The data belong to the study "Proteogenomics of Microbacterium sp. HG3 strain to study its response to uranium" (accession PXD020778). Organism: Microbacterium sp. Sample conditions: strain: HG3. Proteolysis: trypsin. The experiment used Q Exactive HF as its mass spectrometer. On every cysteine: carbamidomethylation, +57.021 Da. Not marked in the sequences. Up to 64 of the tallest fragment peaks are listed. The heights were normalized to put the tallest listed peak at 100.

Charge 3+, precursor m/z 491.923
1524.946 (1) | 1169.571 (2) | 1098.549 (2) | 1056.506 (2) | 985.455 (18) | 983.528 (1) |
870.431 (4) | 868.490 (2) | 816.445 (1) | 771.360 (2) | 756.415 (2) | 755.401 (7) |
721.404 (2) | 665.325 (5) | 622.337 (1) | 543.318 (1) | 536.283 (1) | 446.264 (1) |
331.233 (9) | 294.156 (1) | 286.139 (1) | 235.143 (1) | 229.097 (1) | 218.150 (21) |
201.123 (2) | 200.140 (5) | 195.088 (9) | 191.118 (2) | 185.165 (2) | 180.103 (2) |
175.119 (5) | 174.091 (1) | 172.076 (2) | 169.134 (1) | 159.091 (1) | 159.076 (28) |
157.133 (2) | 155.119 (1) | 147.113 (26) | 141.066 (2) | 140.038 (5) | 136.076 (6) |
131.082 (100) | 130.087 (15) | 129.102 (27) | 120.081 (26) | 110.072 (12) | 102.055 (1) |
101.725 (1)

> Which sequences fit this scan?
SADDLRAEAVDIAK - 0.99

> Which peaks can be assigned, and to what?
Imm-E (102.055), y(1)-18 (129.102), y(1)-17 (130.087), a(2) (131.082), b(2)-18 (141.066), y(1) (147.113), b(2) (159.076), y(2)-18 (200.140), y(2)-17 (201.123), y(2) (218.150), int. AVD (286.139), y(3) (331.233), y(4) (446.264), y(10)^2+ (543.318), y(8) (816.445)

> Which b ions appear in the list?
b2.

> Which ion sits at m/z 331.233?
Peak m/z 331.233 -> y(3): the last 3 residues (IAK), charge 1+.